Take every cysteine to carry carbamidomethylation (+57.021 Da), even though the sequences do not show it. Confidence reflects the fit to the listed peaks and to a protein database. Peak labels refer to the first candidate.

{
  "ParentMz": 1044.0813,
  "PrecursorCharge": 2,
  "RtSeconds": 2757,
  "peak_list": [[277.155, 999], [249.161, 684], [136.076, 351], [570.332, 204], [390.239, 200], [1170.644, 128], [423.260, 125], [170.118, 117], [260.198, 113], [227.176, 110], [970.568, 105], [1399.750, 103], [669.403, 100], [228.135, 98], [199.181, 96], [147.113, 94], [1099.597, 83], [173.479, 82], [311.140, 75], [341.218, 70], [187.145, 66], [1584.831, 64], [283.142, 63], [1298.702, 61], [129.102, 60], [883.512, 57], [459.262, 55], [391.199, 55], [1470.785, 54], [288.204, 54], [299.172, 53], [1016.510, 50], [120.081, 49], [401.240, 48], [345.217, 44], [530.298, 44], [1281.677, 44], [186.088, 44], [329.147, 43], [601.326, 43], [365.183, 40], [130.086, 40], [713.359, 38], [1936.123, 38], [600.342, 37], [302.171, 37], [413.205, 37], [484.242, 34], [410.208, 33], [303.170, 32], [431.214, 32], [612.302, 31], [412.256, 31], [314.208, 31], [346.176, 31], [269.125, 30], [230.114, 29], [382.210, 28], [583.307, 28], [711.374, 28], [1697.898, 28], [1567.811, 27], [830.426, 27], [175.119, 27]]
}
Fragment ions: [(277.155, "b2+"), (249.161, "a2+"), (136.076, "Imm-Y"), (570.332, "y4+"), (390.239, "b3+"), (1170.644, "y9+"), (423.260, "y3+"), (260.198, "y2+"), (227.176, "int LI"), (970.568, "y7+"), (1399.750, "y11+"), (669.403, "y5+"), (228.135, "int LN"), (199.181, "int LI-CO"), (147.113, "y1+"), (1099.597, "y8+"), (311.140, "int FY"), (341.218, "int ILN"), (1584.831, "y13+"), (1298.702, "y10+"), (129.102, "y1-H2O+"), (1470.785, "y12+"), (299.172, "int LNA"), (120.081, "Imm-F"), (401.240, "int SK[hydroxyisobutyryl]V"), (1281.677, "y10-NH3+"), (186.088, "int NA"), (329.147, "int QAE"), (130.086, "y1-NH3+"), (600.342, "b5-NH3+"), (302.171, "int SK[hydroxyisobutyryl]"), (413.205, "int ESK[hydroxyisobutyryl]-H2O"), (410.208, "int VFY"), (431.214, "int ESK[hydroxyisobutyryl]"), (412.256, "int ILNA"), (314.208, "int K[hydroxyisobutyryl]V"), (230.114, "int TQ"), (1697.898, "y14+"), (1567.811, "y13-NH3+")]
First choice: YLILNATQAESK[hydroxyisobutyryl]VFYLK
How sure: 90%
Chemical formula: C99H155N21O28; Calculated mass: 2086.1350 Da; Matched intensity: 80%; Cleavages seen: 14 of 16; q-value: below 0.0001; Source protein: 14-3-3 protein beta/alpha (Ywhab, Q9CQV8); Location: 106-122; Neutral mass: 2086.148 Da; Residues whose order the peaks leave open: Y1-L2, S11-K12

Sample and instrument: The sample comes from Mus musculus. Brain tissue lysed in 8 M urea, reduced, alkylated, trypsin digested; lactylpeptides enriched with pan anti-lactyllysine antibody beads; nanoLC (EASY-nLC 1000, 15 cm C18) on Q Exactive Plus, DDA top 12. For digestion, trypsin was used. MS instrument: Q Exactive Plus | fragmentation: HCD.